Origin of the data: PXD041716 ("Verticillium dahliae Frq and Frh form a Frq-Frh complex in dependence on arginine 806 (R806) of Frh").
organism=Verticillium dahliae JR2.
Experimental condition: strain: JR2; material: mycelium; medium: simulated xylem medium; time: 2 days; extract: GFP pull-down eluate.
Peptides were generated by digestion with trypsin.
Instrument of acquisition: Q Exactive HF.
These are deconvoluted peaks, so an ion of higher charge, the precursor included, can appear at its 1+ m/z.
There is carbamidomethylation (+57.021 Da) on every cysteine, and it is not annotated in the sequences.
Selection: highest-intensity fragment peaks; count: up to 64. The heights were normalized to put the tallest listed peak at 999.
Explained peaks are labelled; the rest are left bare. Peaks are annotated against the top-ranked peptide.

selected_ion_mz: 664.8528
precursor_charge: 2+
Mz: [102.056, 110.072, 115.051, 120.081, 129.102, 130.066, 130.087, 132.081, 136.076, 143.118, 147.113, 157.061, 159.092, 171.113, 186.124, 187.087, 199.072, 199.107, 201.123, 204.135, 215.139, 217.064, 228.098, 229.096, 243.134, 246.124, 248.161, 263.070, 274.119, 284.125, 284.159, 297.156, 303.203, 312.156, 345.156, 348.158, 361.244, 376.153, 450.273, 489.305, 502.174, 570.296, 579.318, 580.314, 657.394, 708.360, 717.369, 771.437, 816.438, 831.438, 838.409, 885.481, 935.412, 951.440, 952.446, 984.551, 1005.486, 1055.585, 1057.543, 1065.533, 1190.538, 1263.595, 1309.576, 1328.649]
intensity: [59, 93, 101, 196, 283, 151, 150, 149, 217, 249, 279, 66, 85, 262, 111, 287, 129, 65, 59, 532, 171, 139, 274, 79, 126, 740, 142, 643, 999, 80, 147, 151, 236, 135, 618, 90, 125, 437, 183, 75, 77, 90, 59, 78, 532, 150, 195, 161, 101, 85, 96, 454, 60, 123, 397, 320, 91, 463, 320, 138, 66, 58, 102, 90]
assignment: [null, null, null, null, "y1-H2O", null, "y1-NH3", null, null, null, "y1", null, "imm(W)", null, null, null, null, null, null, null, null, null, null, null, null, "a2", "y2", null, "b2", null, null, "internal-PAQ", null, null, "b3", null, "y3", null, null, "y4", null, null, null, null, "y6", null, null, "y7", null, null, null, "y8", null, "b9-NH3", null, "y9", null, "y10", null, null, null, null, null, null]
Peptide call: SWAVNNPAQLTK
Confidence: confident, 99%
Close rivals: none
PTMs: none
Chemical formula: C59H93N17O18
Error: +2.0 ppm
Backbone bonds with an ion: 9 of 11
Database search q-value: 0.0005
Protein match: Catalase-peroxidase (katG, A0AA44WD45)
Organism: Verticillium dahliae
Order not shown by the fragments: S1-W2, P7-A8